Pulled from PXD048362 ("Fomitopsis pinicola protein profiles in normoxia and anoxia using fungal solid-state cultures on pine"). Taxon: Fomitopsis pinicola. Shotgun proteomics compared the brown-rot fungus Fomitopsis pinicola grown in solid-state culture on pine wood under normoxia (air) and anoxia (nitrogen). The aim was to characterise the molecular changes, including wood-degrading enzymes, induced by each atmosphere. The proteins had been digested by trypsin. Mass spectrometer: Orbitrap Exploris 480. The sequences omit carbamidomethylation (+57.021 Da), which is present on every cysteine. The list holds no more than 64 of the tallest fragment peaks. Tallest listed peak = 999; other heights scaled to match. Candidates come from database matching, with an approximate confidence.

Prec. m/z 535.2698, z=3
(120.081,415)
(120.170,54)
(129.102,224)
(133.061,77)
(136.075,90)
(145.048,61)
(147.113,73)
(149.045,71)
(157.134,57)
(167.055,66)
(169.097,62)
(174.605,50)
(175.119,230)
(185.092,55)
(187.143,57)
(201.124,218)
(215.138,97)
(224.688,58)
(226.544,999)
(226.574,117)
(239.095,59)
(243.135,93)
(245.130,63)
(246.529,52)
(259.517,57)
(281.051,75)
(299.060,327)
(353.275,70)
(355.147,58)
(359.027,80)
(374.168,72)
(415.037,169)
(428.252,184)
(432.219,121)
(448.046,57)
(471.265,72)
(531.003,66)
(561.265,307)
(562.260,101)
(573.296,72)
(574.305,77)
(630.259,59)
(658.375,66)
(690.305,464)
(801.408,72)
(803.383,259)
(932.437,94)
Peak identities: y1 +R (175.119) | y3 +QE (432.219) | y4 +E (561.265) | y5 +E (690.305) | y6 +L (803.383) | y7 +E (932.437) | b4 (428.252) | b7 +PFE (801.408) | a2 (201.124) | imm. F (120.081)
Suggested sequence: DLKAPFELEEQER (99%)
Theoretical neutral mass: 1602.7890 Da | Mass error: -0.9 ppm | Explained intensity: 37% | Backbone bonds with an ion: 7 of 12 | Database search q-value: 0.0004 | From protein: L-lactate dehydrogenase (cytochrome) (FOMPIDRAFT_1058029, S8FSM8) | Residues: 282-294